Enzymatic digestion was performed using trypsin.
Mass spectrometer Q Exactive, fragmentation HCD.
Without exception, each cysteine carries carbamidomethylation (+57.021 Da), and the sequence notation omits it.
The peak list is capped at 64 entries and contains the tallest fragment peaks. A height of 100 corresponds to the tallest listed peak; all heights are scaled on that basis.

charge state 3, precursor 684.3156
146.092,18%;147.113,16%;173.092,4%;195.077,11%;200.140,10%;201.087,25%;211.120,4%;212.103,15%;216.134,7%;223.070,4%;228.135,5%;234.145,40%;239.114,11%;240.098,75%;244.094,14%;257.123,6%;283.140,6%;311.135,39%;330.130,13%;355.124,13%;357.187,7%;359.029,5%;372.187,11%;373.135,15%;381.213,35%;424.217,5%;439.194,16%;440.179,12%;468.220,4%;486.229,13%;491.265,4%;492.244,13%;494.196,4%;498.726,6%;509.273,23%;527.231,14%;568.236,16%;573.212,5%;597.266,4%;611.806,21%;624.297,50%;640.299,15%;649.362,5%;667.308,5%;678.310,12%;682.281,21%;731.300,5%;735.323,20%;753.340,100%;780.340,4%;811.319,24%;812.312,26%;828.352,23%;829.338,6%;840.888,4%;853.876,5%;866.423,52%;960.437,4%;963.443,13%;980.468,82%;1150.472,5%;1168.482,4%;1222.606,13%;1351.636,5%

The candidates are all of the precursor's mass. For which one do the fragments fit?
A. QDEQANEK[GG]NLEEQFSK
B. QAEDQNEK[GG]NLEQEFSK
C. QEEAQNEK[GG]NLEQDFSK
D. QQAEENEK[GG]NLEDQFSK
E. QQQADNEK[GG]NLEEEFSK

D = QQAEENEK[GG]NLEDQFSK. The matched b and y ions number 6 for A, 3 for B, 11 for C, 13 for D and 4 for E.

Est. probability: 99%
Fragment ions: y(6) (753.340), y(8) (980.468), b(2)-NH3 (240.098), y(7) (866.423), y(5) (624.297), y(2) (234.145), b(3)-NH3 (311.135), y(3) (381.213), b(7)-NH3 (812.312), internal AE (201.087), b(7)-H2O (811.319), y(4) (509.273), b(6)-H2O (682.281), y(9)++ (611.806), y(6)-H2O (735.323), b(4)-H2O (439.194), y(1) (147.113), b(5)-H2O (568.236), internal EEN (373.135), internal EN (244.094), b(8)-H2O++ (527.231), y(9) (1222.606), internal AEE (330.130), internal EEN-H2O (355.124), y(4)-NH3 (492.244), y(8)-NH3 (963.443), internal NEK[GG] (486.229), precursor-H2O+++ (678.310), b(4)-NH3 (440.179), b(2)-H2O (239.114), internal EK[GG] (372.187), internal NL-CO (200.140), y(2)-H2O (216.134), internal K[GG]N (357.187), b(7) (829.338), b(2) (257.123), y(10) (1351.636), y(13)-NH3++ (853.876), internal NL (228.135), internal NEK[GG]-H2O (468.220), y(4)-H2O (491.265), internal AE-CO (173.092), b(9)-NH3 (1168.482)